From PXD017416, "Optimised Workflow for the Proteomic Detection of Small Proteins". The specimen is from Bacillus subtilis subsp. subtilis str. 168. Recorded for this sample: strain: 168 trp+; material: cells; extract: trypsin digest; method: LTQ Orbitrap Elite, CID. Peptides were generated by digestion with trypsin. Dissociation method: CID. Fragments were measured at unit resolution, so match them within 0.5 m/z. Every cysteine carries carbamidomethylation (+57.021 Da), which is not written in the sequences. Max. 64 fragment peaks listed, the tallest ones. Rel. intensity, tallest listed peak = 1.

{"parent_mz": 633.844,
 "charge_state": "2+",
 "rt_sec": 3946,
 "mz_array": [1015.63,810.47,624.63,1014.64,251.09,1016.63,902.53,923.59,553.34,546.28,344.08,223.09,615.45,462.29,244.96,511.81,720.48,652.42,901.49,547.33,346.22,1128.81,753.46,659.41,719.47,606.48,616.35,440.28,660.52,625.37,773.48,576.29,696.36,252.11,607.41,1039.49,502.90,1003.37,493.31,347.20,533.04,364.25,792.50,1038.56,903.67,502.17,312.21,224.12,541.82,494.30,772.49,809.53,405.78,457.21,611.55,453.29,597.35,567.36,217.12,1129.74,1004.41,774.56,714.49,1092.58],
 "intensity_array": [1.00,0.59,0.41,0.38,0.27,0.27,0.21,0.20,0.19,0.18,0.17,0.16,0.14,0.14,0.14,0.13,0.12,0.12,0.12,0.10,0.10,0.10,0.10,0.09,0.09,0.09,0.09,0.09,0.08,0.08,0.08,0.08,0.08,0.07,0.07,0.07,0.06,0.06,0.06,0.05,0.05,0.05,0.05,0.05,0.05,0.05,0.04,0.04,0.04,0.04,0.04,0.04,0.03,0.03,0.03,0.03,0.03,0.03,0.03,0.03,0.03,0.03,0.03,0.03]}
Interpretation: DEVIGTVLQHR
Confidence: 99%
Mods: none
Formula: C54H91N17O18
Theoretical neutral mass: 1265.6728 Da
Share of listed intensity explained: 37%
Backbone bonds with an ion: 9 of 10
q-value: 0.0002
Protein match: Replicative helicase loader DnaI (dnaI, P06567)
Protein's organism: Bacillus subtilis
Peak labels: y7 = 810.47, p-H2O²⁺ = 624.63, y8 = 923.59, y4 = 553.34, b3 = 344.08, b6 = 615.45, y8²⁺ = 462.29, b2 = 244.96, y9²⁺ = 511.81, y5 = 652.42, y6 = 753.46, y3 = 440.28, b7-H2O = 696.36, y7-H2O = 792.50, y2 = 312.21, b8-H2O = 809.53, y7²⁺ = 405.78, b4 = 457.21, b6-H2O = 597.35, a2 = 217.12, b7 = 714.49, b10 = 1092.58